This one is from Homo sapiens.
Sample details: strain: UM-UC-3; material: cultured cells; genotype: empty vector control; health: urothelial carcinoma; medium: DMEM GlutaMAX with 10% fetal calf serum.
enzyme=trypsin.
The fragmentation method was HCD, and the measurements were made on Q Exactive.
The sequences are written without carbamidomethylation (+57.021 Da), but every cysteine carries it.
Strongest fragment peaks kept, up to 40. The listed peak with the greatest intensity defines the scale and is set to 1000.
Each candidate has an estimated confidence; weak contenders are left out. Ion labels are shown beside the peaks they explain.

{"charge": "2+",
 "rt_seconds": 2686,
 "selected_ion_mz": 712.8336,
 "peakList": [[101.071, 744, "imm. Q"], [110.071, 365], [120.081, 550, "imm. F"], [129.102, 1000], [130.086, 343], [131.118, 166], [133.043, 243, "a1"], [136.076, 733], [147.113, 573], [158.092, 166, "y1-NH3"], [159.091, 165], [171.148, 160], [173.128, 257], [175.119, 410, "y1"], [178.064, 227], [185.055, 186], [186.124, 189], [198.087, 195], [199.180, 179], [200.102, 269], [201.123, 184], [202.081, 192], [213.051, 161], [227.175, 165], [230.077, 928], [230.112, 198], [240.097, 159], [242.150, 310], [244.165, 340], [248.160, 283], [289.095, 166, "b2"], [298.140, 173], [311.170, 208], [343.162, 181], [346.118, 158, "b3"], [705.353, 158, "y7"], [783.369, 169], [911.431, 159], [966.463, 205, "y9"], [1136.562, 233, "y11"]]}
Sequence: CQGLNFSGADLSR, probability 90%
Calculated mass: 1423.6514 Da
Protein: BTB/POZ domain-containing protein KCTD9 (KCTD9, Q7L273)
Location: 220-232
Neutral mass: 1423.653 Da